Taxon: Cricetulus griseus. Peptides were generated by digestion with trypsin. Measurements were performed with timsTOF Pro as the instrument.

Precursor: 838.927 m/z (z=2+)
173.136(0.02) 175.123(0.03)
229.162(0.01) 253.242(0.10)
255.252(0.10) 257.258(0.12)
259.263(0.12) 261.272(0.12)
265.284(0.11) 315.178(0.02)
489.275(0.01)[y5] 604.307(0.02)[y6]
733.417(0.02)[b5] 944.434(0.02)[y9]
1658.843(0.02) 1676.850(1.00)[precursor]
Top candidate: [+304.2071]-TAGAQPQDDSIGGR - low, 60%
Measured neutral mass: 1675.839 Da